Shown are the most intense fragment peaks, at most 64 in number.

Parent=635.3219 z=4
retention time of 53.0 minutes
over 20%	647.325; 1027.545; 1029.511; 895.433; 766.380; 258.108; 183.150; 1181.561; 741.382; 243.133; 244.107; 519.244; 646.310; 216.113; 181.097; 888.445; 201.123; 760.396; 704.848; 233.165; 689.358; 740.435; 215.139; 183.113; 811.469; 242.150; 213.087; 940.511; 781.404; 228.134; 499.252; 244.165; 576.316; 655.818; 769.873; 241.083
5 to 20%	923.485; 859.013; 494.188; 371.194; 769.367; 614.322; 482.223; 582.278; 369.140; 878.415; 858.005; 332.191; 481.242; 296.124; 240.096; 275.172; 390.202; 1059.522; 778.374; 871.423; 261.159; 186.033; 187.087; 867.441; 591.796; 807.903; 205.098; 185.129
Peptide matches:
* LQQELEFLEVQEEYIKDEQK | almost certain, 99%
Modifications: none; Chemical formula: C113H176N26O40; Share of listed intensity explained: 34%; Cleavages seen: 11 of 19; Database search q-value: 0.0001; Protein: 26S proteasome regulatory subunit 6B (PSMC4, P43686); Location: 47-66; Organism: Homo sapiens; Residues whose order the peaks leave open: L1-Q2, Q3-E4, L5-E6, V10-Q11, Y14-I15, D17-E18, Q19-K20
Marked peaks:
ion	m/z
b2	242.150
y2	275.172
internal-QEL	371.194
internal-LEF	390.202
b4-H2O	481.242
b4-NH3	482.223
b4	499.252
y4	519.244
y9-H2O++	582.278
y10-H2O++	646.310
y5	647.325
y11++	704.848
b6	741.382
y18+++	766.380
y12++	769.367
y12++ 13C	769.873
b7-NH3	871.423
b7	888.445
y7	923.485
b17-NH3++	1059.522
y9	1181.561

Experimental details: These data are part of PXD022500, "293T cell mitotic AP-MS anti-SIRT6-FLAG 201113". Sample organism: Homo sapiens. The study asks how SIRT6 and the anaphase-promoting complex (APC/C) regulate each other during mitosis. HEK293T cells stably expressing FLAG-tagged SIRT6 or an empty vector were arrested in mitosis with paclitaxel, and anti-FLAG immunoprecipitates were analysed by affinity purification mass spectrometry to find SIRT6 interaction partners. Experimental condition: strain: HEK293T; material: cells; treatment: paclitaxel (mitotic arrest); time: mitosis; medium: DMEM with 10% fetal bovine serum; extract: anti-FLAG immunoprecipitation, in-gel digest. Proteolysis: trypsin. Which instrument and fragmentation? Q Exactive HF and HCD.